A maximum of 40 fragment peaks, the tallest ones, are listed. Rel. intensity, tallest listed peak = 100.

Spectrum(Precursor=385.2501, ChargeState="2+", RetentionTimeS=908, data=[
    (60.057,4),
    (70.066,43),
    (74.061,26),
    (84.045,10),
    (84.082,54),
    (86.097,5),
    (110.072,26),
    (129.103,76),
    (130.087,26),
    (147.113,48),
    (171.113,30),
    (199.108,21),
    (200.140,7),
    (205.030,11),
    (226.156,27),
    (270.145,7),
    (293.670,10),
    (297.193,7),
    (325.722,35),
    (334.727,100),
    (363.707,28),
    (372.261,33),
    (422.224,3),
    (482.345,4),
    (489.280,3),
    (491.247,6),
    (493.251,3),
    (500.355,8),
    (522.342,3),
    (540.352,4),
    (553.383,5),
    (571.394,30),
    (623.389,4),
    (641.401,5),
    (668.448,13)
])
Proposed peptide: TPAKPKK
Confidence in the match: 0.99
Mods: none; Molecular formula: C35H64N10O9; Calculated monoisotopic mass: 768.4858 Da; Mass error: -0.2 ppm; Explained intensity: 78%; Bonds covered: 5 of 6; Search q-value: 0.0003; Source protein: Histone H1.1 (H1-1, P43275); Taxon: Mus musculus; Precursor neutral mass: 768.486 Da; Residues whose order the peaks leave open: P5-K6
Fragment matches: 334.727 -> y6^2, 129.103 -> y1-H2O, 84.082 -> immonium K-NH3, 147.113 -> y1, 70.066 -> immonium P, 372.261 -> y3, 171.113 -> a2, 571.394 -> y5, 226.156 -> int(KP), 74.061 -> a1, 130.087 -> y1-NH3, 199.108 -> b2, 668.448 -> y6, 500.355 -> y4, 270.145 -> b3, 297.193 -> int(PAK), 200.140 -> int(AK), 623.389 -> b6, 482.345 -> y4-H2O, 522.342 -> int(PAKPK)

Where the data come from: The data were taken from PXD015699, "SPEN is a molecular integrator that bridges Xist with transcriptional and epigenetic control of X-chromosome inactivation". Species: Mus musculus. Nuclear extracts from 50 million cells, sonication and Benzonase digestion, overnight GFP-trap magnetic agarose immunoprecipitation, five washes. Sample details: material: nuclear extract; extract: GFP-trap immunoprecipitate. The peptides result from digestion with trypsin. The instrument was Q Exactive HF-X, and the fragmentation method was HCD.